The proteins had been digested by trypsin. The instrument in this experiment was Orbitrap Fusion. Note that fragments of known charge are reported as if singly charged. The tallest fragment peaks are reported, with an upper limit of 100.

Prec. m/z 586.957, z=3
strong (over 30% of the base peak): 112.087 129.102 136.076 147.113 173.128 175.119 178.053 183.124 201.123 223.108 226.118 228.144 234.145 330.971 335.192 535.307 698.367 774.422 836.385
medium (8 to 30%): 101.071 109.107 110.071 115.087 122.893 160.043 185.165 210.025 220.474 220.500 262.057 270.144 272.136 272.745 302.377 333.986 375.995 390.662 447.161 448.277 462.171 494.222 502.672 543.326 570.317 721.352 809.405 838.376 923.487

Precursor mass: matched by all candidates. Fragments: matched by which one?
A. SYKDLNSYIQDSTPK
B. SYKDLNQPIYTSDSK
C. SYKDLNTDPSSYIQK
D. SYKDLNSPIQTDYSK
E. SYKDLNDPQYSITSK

Answer: E (SYKDLNDPQYSITSK). The b and y ion matches total 3 for A, 4 for B, 3 for C, 4 for D and 10 for E.

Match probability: 99%
Identified fragments: 101.071 = imm(Q), 129.102 = y(1)-H2O, 136.076 = imm(Y), 147.113 = y(1), 223.108 = a(2), 234.145 = y(2), 335.192 = y(3), 448.277 = y(4), 494.222 = b(4), 535.307 = y(5), 698.367 = y(6), 721.352 = b(6), 809.405 = y(7)-NH3, 836.385 = b(7), 923.487 = y(8)